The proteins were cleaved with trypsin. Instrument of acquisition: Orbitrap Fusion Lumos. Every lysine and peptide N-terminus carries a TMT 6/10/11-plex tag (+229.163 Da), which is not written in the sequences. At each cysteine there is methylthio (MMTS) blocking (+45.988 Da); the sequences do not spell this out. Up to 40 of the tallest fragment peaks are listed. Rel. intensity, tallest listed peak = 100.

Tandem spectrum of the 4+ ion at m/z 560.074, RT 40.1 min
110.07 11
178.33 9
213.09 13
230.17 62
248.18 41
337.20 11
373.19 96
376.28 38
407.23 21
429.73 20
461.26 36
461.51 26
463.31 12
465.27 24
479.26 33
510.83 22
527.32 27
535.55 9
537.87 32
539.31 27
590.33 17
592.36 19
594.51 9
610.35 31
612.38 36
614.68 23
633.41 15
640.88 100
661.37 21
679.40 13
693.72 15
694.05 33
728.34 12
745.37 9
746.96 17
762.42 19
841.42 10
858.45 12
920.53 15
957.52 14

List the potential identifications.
{"ERDDLVPYTGEKK": "almost certain"}

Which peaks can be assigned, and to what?
230.17 (whole tag), 373.19 (b4^2), 376.28 (y1), 429.73 (b5^2), 479.26 (b6^2), 510.83 (y5^2), 592.36 (y6^2), 640.88 (y7^2), 728.34 (b4-NH3), 745.37 (b4), 746.96 (y9^2), 841.42 (b5-NH3), 858.45 (b5), 957.52 (b6)

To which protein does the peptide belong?
Tropomodulin-4 (Tmod4, Q9JLH8), residues 81 to 93.

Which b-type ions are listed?
b4, b5 and b6.

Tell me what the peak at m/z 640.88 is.
The identity of the m/z 640.88 peak is y7^2: the last 7 residues (PYTGEKK), charge 2+.